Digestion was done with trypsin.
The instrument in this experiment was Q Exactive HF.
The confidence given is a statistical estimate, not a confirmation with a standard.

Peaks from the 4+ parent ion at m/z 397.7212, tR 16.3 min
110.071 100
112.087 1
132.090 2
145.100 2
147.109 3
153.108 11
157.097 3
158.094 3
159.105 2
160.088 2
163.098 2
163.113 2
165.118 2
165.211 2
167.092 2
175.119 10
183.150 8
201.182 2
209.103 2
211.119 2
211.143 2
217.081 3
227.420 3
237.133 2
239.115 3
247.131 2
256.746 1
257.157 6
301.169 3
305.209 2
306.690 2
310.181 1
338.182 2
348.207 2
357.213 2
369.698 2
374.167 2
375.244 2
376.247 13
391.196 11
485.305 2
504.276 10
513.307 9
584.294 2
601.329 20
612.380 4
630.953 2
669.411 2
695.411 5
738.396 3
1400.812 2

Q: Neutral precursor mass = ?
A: From (m/z − 1.00728) × 4 we get 1586.856 Da.

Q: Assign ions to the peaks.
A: 110.071 immonium H, 601.329 y5, 376.247 b1, 391.196 y3, 175.119 y1, 504.276 y4, 513.307 b2, 183.150 internal-PI-CO, 257.157 b2 2+, 695.411 b4-H2O, 612.380 b3, 239.115 internal-TH, 738.396 y6, 301.169 y5 2+, 158.094 y1-NH3, 217.081 internal-SE, 211.119 internal-TH-CO, 485.305 a2, 357.213 b4 2+, 584.294 y5-NH3, 338.182 internal-HVT, 211.143 internal-PI, 348.207 b4-H2O 2+, 237.133 internal-HV, 369.698 y6 2+, 374.167 y3-NH3, 306.690 b3 2+, 112.087 immonium R-NH3

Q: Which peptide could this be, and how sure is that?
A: [+304.2054]-AHVTHHPISER (99%)

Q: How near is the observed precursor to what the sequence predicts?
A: Error in ppm: -1.7 (calculated m/z 397.7219).

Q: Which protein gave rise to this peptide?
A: Ig-like domain-containing protein (LOC102181202, A0A452F9T0), residues 214 to 224; the same sequence is also encoded elsewhere (other genes: 3).

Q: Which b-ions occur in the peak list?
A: b1, b2, b3 and b4.